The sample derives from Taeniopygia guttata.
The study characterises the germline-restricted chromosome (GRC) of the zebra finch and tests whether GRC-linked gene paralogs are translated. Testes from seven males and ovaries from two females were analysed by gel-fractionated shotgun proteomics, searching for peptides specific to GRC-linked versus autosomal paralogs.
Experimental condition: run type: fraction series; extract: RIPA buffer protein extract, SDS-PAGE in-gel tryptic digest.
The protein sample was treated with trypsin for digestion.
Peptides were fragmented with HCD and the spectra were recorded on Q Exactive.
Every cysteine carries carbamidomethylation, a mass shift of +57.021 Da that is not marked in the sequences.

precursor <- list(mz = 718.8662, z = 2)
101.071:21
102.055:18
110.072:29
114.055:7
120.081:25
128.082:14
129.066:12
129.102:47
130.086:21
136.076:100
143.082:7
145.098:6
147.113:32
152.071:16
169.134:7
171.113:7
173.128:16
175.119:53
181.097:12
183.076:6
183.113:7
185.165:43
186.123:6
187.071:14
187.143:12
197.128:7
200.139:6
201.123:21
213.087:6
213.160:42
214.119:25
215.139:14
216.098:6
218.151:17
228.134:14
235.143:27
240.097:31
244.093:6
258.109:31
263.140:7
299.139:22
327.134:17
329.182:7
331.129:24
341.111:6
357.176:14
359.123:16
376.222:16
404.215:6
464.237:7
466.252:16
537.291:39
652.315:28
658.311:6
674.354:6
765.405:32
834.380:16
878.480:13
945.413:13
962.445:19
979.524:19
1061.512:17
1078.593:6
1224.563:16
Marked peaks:
m/z 147.113: y1+ +K
m/z 218.151: y2+ +A
m/z 404.215: y4+ +AD
m/z 834.380: y8+
m/z 962.445: y9+ +Q
m/z 1061.512: y10+ +V
m/z 1224.563: y11+ +Y
m/z 213.160: b2+ +VL
m/z 376.222: b3+ +Y
m/z 129.102: y1-H2O+
m/z 130.086: y1-NH3+
m/z 200.139: y2-H2O+
m/z 201.123: y2-NH3+
m/z 945.413: y9-NH3+
m/z 185.165: a2+
m/z 258.109: ADA internal
m/z 101.071: imm. Q
m/z 136.076: imm. Y
Possible peptides:
1. VLYVQDSLDADAK (0.99)
Modifications: none
Chemical formula: C63H101N15O23
Theoretical neutral mass: 1435.7195 Da
Mass error: -1.1 ppm
Share of listed intensity explained: 41%
Measured neutral mass: 1435.718 Da